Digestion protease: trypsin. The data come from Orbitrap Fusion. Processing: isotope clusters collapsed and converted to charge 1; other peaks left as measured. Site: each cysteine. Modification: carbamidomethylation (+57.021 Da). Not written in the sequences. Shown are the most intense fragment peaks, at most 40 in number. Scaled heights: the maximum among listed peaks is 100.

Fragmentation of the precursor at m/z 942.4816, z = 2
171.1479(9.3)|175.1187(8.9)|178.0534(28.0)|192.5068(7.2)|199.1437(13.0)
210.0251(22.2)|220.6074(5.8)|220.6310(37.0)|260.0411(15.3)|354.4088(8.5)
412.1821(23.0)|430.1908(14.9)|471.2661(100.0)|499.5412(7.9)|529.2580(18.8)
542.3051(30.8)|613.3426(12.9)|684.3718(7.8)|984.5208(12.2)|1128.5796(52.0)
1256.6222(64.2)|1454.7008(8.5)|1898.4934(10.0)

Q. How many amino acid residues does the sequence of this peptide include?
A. Its length is 19 residues.

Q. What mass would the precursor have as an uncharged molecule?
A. That works out to 1882.949 Da: (m/z − 1.00728) × 2.

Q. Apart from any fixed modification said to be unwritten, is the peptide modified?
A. No modifications to list.

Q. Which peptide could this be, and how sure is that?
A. VVDNTVQGSATQAAAPAQR
How sure: almost certain, 99%

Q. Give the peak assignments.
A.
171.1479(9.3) a2|175.1187(8.9) y1|178.0534(28.0) ?|192.5068(7.2) ?|199.1437(13.0) b2
210.0251(22.2) ?|220.6074(5.8) ?|220.6310(37.0) ?|260.0411(15.3) ?|354.4088(8.5) ?
412.1821(23.0) ?|430.1908(14.9) int VDNT|471.2661(100.0) y4|499.5412(7.9) ?|529.2580(18.8) b5
542.3051(30.8) y5|613.3426(12.9) y6|684.3718(7.8) y7|984.5208(12.2) y10|1128.5796(52.0) y12
1256.6222(64.2) y13|1454.7008(8.5) ?|1898.4934(10.0) ?

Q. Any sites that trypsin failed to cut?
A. None.

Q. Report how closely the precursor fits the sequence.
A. Expected m/z 942.4821; deviation -0.6 ppm.